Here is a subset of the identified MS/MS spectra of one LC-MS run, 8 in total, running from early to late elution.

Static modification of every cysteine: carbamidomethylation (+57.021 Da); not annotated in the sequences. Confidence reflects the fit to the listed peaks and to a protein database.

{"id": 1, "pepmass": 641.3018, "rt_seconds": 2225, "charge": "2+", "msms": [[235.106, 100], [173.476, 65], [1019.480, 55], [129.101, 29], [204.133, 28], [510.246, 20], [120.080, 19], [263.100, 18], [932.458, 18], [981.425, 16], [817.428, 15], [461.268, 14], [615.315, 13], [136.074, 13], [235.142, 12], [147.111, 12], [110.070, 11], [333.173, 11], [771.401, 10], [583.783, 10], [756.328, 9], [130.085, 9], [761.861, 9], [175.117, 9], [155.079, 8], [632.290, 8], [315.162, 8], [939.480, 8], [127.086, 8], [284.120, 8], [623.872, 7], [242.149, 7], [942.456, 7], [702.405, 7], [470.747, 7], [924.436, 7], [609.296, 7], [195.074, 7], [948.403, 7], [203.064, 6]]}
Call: DFSDDQLKEGK (99%)
Precursor neutral mass: 1280.589 Da; Stretches of unproven order: Q6-L7
Peak annotations:
| m/z | ion |
|---|---|
| 120.080 | imm F |
| 129.101 | y1-H2O |
| 130.085 | y1-NH3 |
| 147.111 | y1 |
| 203.064 | int SD |
| 204.133 | y2 |
| 235.106 | a2 |
| 242.149 | int QL |
| 263.100 | b2 |
| 315.162 | y3-H2O |
| 333.173 | y3 |
| 461.268 | y4 |
| 510.246 | y9²⁺ |
| 583.783 | y10²⁺ |
| 632.290 | precursor-H2O²⁺ |
| 702.405 | y6 |
| 817.428 | y7 |
| 932.458 | y8 |
| 1019.480 | y9 |

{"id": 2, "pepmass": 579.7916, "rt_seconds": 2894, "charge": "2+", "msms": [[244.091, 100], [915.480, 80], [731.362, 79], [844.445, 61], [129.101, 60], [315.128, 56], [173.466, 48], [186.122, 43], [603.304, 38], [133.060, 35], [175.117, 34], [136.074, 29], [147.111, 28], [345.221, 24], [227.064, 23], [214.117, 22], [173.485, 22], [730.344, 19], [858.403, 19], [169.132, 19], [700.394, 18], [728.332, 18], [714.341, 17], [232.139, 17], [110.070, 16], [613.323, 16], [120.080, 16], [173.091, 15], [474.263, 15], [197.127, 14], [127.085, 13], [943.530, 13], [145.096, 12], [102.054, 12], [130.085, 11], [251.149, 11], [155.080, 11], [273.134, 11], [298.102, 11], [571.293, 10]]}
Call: DQALQEELGR (99%)
Precursor neutral mass: 1157.569 Da; Stretches of unproven order: D1-Q2
Peak annotations:
| m/z | ion |
|---|---|
| 102.054 | imm E |
| 175.117 | y1 |
| 227.064 | b2-NH3 |
| 232.139 | y2 |
| 244.091 | b2 |
| 298.102 | b3-NH3 |
| 315.128 | b3 |
| 345.221 | y3 |
| 474.263 | y4 |
| 603.304 | y5 |
| 714.341 | y6-NH3 |
| 731.362 | y6 |
| 844.445 | y7 |
| 915.480 | y8 |

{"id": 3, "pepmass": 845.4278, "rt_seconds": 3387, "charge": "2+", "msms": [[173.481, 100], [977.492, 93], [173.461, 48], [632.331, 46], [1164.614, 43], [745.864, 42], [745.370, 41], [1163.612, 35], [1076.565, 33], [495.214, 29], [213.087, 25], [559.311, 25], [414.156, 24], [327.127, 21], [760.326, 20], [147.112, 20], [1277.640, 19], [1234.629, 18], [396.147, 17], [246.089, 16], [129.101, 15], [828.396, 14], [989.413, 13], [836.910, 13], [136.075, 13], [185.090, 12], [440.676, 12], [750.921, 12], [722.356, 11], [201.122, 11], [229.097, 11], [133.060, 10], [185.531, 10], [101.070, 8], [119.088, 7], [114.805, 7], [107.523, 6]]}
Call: ISPDNSVMTITNAQAK (90%)
Precursor neutral mass: 1688.841 Da; Stretches of unproven order: I1-S2, P3-D4, M8-I10, T11-A15
Peak annotations:
| m/z | ion |
|---|---|
| 101.070 | imm Q |
| 129.101 | y1-H2O |
| 147.112 | y1 |
| 201.122 | b2 |
| 327.127 | int PDN |
| 414.156 | int SPDN |
| 632.331 | y6 |
| 745.370 | y14²⁺ |
| 836.910 | precursor-NH3²⁺ |
| 977.492 | y9 |
| 1076.565 | y10 |
| 1163.612 | y11 |
| 1164.614 | y11 iso1 |
| 1277.640 | y12 |

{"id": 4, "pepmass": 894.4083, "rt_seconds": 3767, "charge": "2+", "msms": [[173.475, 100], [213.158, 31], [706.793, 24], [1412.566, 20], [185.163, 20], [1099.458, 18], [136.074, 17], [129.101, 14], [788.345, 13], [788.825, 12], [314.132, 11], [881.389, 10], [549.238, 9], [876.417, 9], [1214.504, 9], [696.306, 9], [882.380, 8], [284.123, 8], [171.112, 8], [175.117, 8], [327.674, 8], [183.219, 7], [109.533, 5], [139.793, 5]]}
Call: VIYPTDSMGQFCGQGK (90%)
Protein match: Choline transporter-like protein (ROHU_003775, A0A498NTK0); Taxon: Labeo rohita; Precursor neutral mass: 1786.802 Da; Stretches of unproven order: V1-I2, P4-T5, S7-M8, G9-Q10, C12-K16
Peak annotations:
| m/z | ion |
|---|---|
| 129.101 | y1-H2O |
| 136.074 | imm Y |
| 185.163 | a2 |
| 213.158 | b2 |
| 314.132 | int PTD |
| 549.238 | y5 |
| 696.306 | y6 |
| 706.793 | y13²⁺ |
| 881.389 | y8 |
| 1099.458 | y10 |
| 1214.504 | y11 |
| 1412.566 | y13 |

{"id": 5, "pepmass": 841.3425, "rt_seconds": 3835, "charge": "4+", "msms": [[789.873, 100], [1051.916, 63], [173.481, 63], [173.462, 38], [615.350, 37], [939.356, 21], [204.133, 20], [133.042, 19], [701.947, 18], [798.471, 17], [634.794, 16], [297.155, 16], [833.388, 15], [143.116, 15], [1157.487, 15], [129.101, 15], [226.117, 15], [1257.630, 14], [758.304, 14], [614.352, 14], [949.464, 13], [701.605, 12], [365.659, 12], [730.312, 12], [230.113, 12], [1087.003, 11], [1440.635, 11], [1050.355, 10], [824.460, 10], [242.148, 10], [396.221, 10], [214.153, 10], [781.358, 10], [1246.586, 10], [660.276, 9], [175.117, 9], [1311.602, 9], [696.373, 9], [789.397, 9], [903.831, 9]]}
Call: TQEGGWACCPLPQAVCCEDFTHCCPHGK (90%)
Precursor neutral mass: 3361.341 Da; Stretches of unproven order: T1-Q2, E3-A7, P10-L11, P12-Q13, V15-H22, C23-H26, G27-K28
Peak annotations:
| m/z | ion |
|---|---|
| 129.101 | y1-H2O |
| 133.042 | imm C(cam) |
| 204.133 | y2 |
| 230.113 | b2 |
| 297.155 | int PQA |
| 396.221 | int PQAV |
| 701.605 | y17³⁺ |
| 730.312 | b7 |
| 758.304 | y6 |
| 903.831 | y14²⁺ |
| 939.356 | y15²⁺ |
| 1050.355 | b9 |
| 1051.916 | y17²⁺ |

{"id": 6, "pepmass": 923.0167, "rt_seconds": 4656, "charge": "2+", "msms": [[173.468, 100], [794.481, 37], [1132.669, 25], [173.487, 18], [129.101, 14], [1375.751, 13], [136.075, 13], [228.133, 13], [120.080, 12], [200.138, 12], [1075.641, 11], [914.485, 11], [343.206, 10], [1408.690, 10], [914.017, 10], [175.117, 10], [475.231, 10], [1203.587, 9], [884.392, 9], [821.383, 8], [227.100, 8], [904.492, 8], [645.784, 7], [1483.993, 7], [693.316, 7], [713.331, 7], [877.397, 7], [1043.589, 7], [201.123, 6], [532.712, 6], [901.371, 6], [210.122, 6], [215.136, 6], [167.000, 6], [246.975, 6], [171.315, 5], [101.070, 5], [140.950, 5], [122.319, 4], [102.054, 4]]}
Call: QVLEGGEGPALPAALVAPR (90%)
Precursor neutral mass: 1844.019 Da; Stretches of unproven order: Q1-V2, L3-E4, G5-E7, P9-L11, P12-V16, A17-P18
Peak annotations:
| m/z | ion |
|---|---|
| 101.070 | a1 |
| 102.054 | imm E |
| 175.117 | y1 |
| 200.138 | a2 |
| 210.122 | b2-H2O |
| 228.133 | b2 |
| 343.206 | y3 |
| 713.331 | b7 |
| 794.481 | y8 |
| 914.485 | precursor-NH3²⁺ |
| 1075.641 | y11 |
| 1132.669 | y12 |
| 1375.751 | y15 |

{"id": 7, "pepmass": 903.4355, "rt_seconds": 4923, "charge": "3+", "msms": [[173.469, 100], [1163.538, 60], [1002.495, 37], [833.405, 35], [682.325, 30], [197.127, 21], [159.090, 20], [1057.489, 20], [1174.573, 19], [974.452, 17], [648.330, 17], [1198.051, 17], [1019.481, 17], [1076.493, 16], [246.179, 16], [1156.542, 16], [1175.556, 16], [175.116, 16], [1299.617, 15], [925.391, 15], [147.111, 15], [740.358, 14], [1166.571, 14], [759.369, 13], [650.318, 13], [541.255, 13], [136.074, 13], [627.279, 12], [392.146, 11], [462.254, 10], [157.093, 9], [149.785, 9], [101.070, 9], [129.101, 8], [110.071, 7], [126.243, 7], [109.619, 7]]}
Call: LSSSDHIYATVQSGVGSWGQWTDVK (90%)
Protein match: Vitelline membrane outer layer 1-like protein (ROHU_009580, A0A498M278); Taxon: Labeo rohita; Precursor neutral mass: 2707.285 Da; Stretches of unproven order: L1-H6, Y8-A9, T10-V11, Q12-V15, G16-S17, G19-Q20, T22-D23
Peak annotations:
| m/z | ion |
|---|---|
| 101.070 | imm Q |
| 110.071 | imm H |
| 129.101 | y1-H2O |
| 136.074 | imm Y |
| 147.111 | y1 |
| 159.090 | imm W |
| 246.179 | y2 |
| 462.254 | y4 |
| 627.279 | b6 |
| 648.330 | y5 |
| 740.358 | b7 |
| 759.369 | y6-NH3 |
| 833.405 | y7 |
| 974.452 | b9 |
| 1019.481 | y8 |
| 1057.489 | b10-H2O |
| 1156.542 | b11-H2O |
| 1163.538 | y10 |
| 1174.573 | b11 |

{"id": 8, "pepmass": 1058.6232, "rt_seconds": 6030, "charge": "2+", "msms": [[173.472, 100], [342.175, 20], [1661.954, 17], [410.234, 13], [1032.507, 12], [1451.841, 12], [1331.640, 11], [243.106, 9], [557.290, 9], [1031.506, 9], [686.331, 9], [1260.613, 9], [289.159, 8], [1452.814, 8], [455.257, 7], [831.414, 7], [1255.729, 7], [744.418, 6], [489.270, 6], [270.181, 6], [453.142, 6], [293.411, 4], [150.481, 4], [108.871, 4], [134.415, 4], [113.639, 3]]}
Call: GGQVIPIPVAEIVVGDIAQIK (90%)
Precursor neutral mass: 2115.232 Da; Stretches of unproven order: G1-Q3, P6-I7, P8-V14, G15-K21
Peak annotations:
| m/z | ion |
|---|---|
| 243.106 | b3 |
| 342.175 | b4 |
| 455.257 | b5 |
| 744.418 | y7 |
| 1451.841 | y14 |
| 1661.954 | y16 |

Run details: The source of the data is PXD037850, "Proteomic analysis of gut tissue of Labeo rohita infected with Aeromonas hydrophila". Sample origin: Labeo rohita. Recorded for this sample: material: intestine tissue; treatment: vehicle (PBS injection); time: 48 hours post infection. Protease: trypsin. Instrument: Orbitrap Fusion, HCD.